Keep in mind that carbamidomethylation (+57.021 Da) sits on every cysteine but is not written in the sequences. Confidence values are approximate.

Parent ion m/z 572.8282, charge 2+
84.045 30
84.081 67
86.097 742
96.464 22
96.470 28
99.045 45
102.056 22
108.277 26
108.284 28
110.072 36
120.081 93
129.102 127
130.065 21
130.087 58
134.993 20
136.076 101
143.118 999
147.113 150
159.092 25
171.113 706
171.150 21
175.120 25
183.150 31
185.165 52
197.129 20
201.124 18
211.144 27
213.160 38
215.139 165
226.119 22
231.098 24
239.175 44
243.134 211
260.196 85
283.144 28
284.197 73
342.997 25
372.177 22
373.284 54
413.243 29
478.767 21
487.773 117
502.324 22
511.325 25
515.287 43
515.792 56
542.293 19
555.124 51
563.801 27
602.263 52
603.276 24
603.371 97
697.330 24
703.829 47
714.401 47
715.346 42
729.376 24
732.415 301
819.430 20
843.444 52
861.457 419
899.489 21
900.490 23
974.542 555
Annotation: 147.113 -> y1 +K | 260.196 -> y2 +L | 373.284 -> y3 +I | 502.324 -> y4 +E | 603.371 -> y5 +T | 732.415 -> y6 +E | 861.457 -> y7 +E | 974.542 -> y8 +L | 487.773 -> y8++ | 171.113 -> b2 +AV | 284.197 -> b3 +L | 413.243 -> b4 +E | 129.102 -> y1-H2O | 130.087 -> y1-NH3 | 714.401 -> y6-H2O | 843.444 -> y7-H2O | 478.767 -> y8-H2O++ | 143.118 -> a2 | 185.165 -> internal VL-CO | 213.160 -> internal VL | 215.139 -> internal LE-CO | 231.098 -> internal ET | 243.134 -> internal LE | 372.177 -> internal LEE | 84.045 -> Imm-E-H2O | 84.081 -> Imm-K-NH3 | 86.097 -> Imm-L/I | 102.056 -> Imm-E
Putative peptide: AVLEETEILK (almost certain, 99%)
Modified residues: none; Molecular formula: C51H89N11O18; Calculated monoisotopic mass: 1143.6387 Da; Precursor mass error: +2.7 ppm; Matched intensity: 81%; Cleavages seen: 8 of 9; Organism: Pristionchus pacificus; Residues whose order the peaks leave open: A1-V2

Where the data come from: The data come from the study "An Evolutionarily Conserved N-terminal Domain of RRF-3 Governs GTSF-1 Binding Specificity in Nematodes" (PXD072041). Organisms in this study: Caenorhabditis briggsae and Pristionchus pacificus. Recorded for this sample: material: whole animals (gravid adults); genotype: wild type; treatment: IgG control (rabbit IgG); time: adult; extract: immunoprecipitation. Peptides were produced with trypsin as the protease. For these measurements the instrument was Q Exactive Plus and fragmentation was done by HCD.